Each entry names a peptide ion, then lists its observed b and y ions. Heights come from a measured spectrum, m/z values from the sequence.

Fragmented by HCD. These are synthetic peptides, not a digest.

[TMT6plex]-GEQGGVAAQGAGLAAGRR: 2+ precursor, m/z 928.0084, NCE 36
[175.119,1000] [y1]
[287.192,100] [b1]
[331.220,40] [y2]
[388.242,130] [y3]
[416.234,210] [b2]
[544.293,150] [b3]
[601.314,80] [b4]
[658.336,130] [b5]
[720.395,130] [y16++]
[757.404,240] [b6]
[828.441,260] [b7]
[840.953,400] [b17++]
[899.478,180] [b8]
[1027.537,180] [b9]
[1084.558,90] [b10]
[1155.596,120] [b11]
[1212.617,90] [b12]
[1254.703,50] [y14]
[1311.724,50] [y15]
[1325.701,100] [b13]
[1524.797,60] [b16]
[1680.898,220] [b17]

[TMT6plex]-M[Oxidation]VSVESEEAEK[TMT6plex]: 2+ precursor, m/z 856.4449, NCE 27
[376.276,1000] [y1]
[377.206,610] [b1]
[476.274,430] [b2]
[505.318,340] [y2]
[563.306,270] [b3]
[576.355,600] [y3]
[662.374,260] [b4]
[705.398,380] [y4]
[791.417,360] [b5]
[834.441,230] [y5]
[921.473,500] [y6]
[1050.515,370] [y7]
[1136.534,130] [b8]
[1149.584,160] [y8]
[1207.571,140] [b9]
[1236.616,400] [y9]
[1335.684,230] [y10]

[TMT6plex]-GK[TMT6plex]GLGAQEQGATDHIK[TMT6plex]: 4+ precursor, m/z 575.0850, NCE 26
[313.713,540] [y3++]
[322.728,20] [b2++]
[371.226,130] [y4++]
[376.276,650] [y1]
[407.781,70] [b4++]
[421.750,210] [y5++]
[436.292,50] [b5++]
[457.269,80] [y6++]
[471.810,90] [b6++]
[485.780,80] [y7++]
[489.360,470] [y2]
[535.840,150] [b7++]
[549.809,130] [y8++]
[600.361,330] [b8++]
[603.660,1000] [b14+++]
[626.419,190] [y3]
[641.355,460] [b15+++]
[664.390,180] [b9++]
[692.901,220] [b10++]
[728.420,290] [b11++]
[741.446,120] [y4]
[742.389,70] [y12++]
[778.943,160] [b12++]
[827.442,50] [y14++]
[836.457,870] [b13++]
[842.493,100] [y5]
[904.986,50] [b14++]
[970.552,30] [y7]

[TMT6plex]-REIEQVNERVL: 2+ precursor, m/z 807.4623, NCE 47
[132.102,62] [y1]
[231.170,227] [y2]
[386.271,598] [b1]
[387.271,660] [y3]
[443.253,1000] [b5++]
[492.787,217] [b6++]
[515.314,351] [b2]
[516.314,186] [y4]
[549.809,670] [b7++]
[550.309,237] [y9++]
[614.330,320] [b8++]
[614.830,62] [y10++]
[628.398,82] [b3]
[630.357,165] [y5]
[692.381,52] [b9++]
[757.441,876] [b4]
[857.484,423] [y7]
[885.499,526] [b5]
[984.568,155] [b6]
[986.527,237] [y8]
[1098.610,237] [b7]
[1099.611,258] [y9]
[1227.653,258] [b8]
[1228.653,299] [y10]

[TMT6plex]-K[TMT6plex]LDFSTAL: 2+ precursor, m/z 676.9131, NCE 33
[132.102,37] [y1]
[203.139,85] [y2]
[304.187,24] [y3]
[481.807,195] [b4++]
[525.323,427] [b5++]
[538.287,12] [y5]
[575.847,976] [b6++]
[587.428,49] [b1]
[611.366,1000] [b7++]
[700.512,12] [b2]
[815.539,73] [b3]
[962.608,37] [b4]
[1049.640,73] [b5]
[1150.687,24] [b6]

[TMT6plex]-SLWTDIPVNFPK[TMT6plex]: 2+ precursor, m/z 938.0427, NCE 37
[317.202,230] [b1]
[376.276,100] [y1]
[430.286,270] [b2]
[473.328,840] [y2]
[616.366,170] [b3]
[620.397,160] [y3]
[717.413,100] [b4]
[734.440,180] [y4]
[832.440,1000] [b5]
[930.561,440] [y6]
[945.524,340] [b6]
[1042.577,40] [b7]
[1043.645,100] [y7]
[1141.646,50] [b8]
[1158.672,30] [y8]
[1255.688,50] [b9]
[1259.720,40] [y9]
[1402.757,30] [b10]
[1445.799,20] [y10]

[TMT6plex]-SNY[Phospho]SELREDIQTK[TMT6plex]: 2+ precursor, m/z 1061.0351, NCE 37
[317.202,190] [b1]
[376.276,720] [y1]
[431.245,210] [b2]
[477.323,510] [y2]
[605.382,380] [y3]
[616.364,210] [y8++]
[644.792,50] [b8++]
[674.275,130] [b3]
[680.885,70] [y9++]
[702.306,240] [b9++]
[718.466,1000] [y4]
[724.401,60] [y10++]
[761.307,70] [b4]
[822.877,110] [b11++]
[833.493,270] [y5]
[845.916,80] [y11++]
[890.349,280] [b5]
[962.536,160] [y6]
[1231.721,220] [y8]
[1288.577,140] [b8]
[1403.604,520] [b9]

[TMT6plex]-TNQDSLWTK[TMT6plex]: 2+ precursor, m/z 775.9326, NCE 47
[331.218,620] [b1]
[376.276,750] [y1]
[445.261,410] [b2]
[477.323,520] [y2]
[573.319,190] [b3]
[663.403,190] [y3]
[688.346,1000] [b4]
[775.378,410] [b5]
[863.519,40] [y5]
[888.462,100] [b6]
[978.546,20] [y6]

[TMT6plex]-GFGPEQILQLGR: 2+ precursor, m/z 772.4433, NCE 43
[175.119,580] [y1]
[232.140,200] [y2]
[287.192,700] [b1]
[345.224,200] [y3]
[434.260,420] [b2]
[473.283,170] [y4]
[491.282,760] [b3]
[527.306,10] [y9++]
[586.367,210] [y5]
[588.334,30] [b4]
[699.451,140] [y6]
[717.377,520] [b5]
[827.510,220] [y7]
[845.435,1000] [b6]
[956.552,50] [y8]
[958.520,280] [b7]
[1053.605,150] [y9]
[1071.604,130] [b8]
[1110.627,200] [y10]
[1199.662,40] [b9]
[1257.695,70] [y11]
[1369.768,90] [b11]

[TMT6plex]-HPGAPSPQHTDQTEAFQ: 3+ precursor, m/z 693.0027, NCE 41
[147.076,880] [y1]
[261.155,120] [b3++]
[294.145,260] [y2]
[296.674,140] [b4++]
[367.229,1000] [b1]
[388.716,60] [b6++]
[501.272,100] [b8++]
[521.303,100] [b3]
[569.801,100] [b9++]
[592.340,430] [b4]
[620.325,80] [b10++]
[677.839,210] [b11++]
[741.868,100] [b12++]
[776.425,110] [b6]
[792.392,30] [b13++]
[856.913,20] [b14++]
[1001.537,200] [b8]

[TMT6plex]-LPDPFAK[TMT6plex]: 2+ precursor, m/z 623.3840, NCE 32
[343.254,840] [b1]
[346.221,60] [y4++]
[376.276,90] [y1]
[440.307,20] [b2]
[447.313,70] [y2]
[452.260,40] [y6++]
[555.334,780] [b3]
[594.381,30] [y3]
[691.434,1000] [y4]
[806.461,30] [y5]
[870.492,20] [b6]
[903.514,530] [y6]